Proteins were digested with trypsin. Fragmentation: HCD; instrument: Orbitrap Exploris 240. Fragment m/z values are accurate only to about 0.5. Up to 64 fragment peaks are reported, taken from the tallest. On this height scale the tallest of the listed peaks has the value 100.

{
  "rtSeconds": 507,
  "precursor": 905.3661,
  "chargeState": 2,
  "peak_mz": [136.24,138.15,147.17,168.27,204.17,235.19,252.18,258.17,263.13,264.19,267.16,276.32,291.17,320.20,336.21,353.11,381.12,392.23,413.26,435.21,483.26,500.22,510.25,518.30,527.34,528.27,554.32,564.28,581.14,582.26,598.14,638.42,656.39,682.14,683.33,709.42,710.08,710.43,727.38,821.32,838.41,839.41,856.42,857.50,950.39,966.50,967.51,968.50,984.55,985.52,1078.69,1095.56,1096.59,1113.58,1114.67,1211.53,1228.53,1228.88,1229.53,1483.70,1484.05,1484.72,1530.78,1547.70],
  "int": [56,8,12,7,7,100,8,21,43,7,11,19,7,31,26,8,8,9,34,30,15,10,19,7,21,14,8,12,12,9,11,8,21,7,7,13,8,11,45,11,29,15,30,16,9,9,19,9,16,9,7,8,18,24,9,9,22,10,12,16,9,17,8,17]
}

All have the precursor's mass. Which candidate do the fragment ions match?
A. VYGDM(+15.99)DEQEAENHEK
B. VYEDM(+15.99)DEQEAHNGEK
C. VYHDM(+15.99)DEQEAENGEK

The answer is A.

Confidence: confident, 99%
Annotated peaks:
147.17	y1
276.32	y2
413.26	y3
527.34	y4
656.39	y5
727.38	y6
856.42	y7
984.55	y8
1113.58	y9
1228.53	y10
1547.70	y13
263.13	b2
320.20	b3
435.21	b4
582.26	b5
258.17	y2-18
510.25	y4-17
638.42	y5-18
709.42	y6-18
838.41	y7-18
966.50	y8-18
967.51	y8-17
1095.56	y9-18
1096.59	y9-17
1211.53	y10-17
564.28	b5-18
235.19	a2
554.32	a5
136.24	immonium Y
857.50	y7 isotope
968.50	y8-17 isotope
985.52	y8 isotope
1114.67	y9 isotope